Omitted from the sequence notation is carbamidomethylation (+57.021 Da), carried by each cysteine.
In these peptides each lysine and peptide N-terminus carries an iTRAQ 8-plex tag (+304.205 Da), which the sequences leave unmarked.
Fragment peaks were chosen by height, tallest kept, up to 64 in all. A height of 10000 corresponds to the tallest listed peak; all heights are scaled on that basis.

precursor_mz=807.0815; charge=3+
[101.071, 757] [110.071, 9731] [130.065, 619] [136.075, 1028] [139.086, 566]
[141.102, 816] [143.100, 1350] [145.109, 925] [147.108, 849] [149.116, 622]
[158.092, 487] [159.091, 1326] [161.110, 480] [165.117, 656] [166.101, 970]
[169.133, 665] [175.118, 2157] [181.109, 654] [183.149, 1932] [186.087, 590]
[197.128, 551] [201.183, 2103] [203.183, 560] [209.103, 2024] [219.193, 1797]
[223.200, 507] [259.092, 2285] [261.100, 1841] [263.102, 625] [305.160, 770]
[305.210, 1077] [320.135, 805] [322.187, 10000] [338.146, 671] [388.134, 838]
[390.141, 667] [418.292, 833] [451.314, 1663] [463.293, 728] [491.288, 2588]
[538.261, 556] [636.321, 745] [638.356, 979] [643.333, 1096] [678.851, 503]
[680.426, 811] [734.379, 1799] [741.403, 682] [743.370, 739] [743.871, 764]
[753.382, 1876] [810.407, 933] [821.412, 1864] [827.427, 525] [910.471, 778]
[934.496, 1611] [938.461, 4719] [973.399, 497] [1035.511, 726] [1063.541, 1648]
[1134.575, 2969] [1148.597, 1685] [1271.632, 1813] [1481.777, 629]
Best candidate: WFN(deam)GQPIHAELSPVTDFR
Confidence: 0.99
Mods: deamidation on N3 | Molecular formula: C105[13C]7H163N28[15N]O31 | Calculated monoisotopic mass: 2418.2275 Da | Precursor error: -2.0 ppm | Neutral mass: 2418.223 Da
Fragment assignments:
[101.071, 757](Imm-Q) [110.071, 9731](Imm-H) [130.065, 619](?) [136.075, 1028](?) [139.086, 566](?)
[141.102, 816](?) [143.100, 1350](?) [145.109, 925](?) [147.108, 849](?) [149.116, 622](?)
[158.092, 487](y1-NH3) [159.091, 1326](Imm-W) [161.110, 480](?) [165.117, 656](?) [166.101, 970](?)
[169.133, 665](PV-CO internal) [175.118, 2157](y1) [181.109, 654](HA-CO internal) [183.149, 1932](?) [186.087, 590](GQ internal)
[197.128, 551](PV internal) [201.183, 2103](?) [203.183, 560](?) [209.103, 2024](HA internal) [219.193, 1797](?)
[223.200, 507](?) [259.092, 2285](?) [261.100, 1841](?) [263.102, 625](FN(deam) internal) [305.160, 770](y2-NH3)
[305.210, 1077](tag ion) [320.135, 805](HAE-H2O internal) [322.187, 10000](y2) [338.146, 671](HAE internal) [388.134, 838](?)
[390.141, 667](?) [418.292, 833](?) [451.314, 1663](?) [463.293, 728](a1) [491.288, 2588](b1)
[538.261, 556](y4) [636.321, 745](y11(2+)) [638.356, 979](b2) [643.333, 1096](b8(2+)) [678.851, 503](b9(2+))
[680.426, 811](?) [734.379, 1799](y6) [741.403, 682](?) [743.370, 739](b10(2+)) [743.871, 764](b10(2+) isotope)
[753.382, 1876](b3) [810.407, 933](b4) [821.412, 1864](y7) [827.427, 525](?) [910.471, 778](a5)
[934.496, 1611](y8) [938.461, 4719](b5) [973.399, 497](?) [1035.511, 726](b6) [1063.541, 1648](y9)
[1134.575, 2969](y10) [1148.597, 1685](b7) [1271.632, 1813](y11) [1481.777, 629](y13)

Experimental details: The sample was digested using trypsin. Tandem mass spectra were obtained on Q Exactive.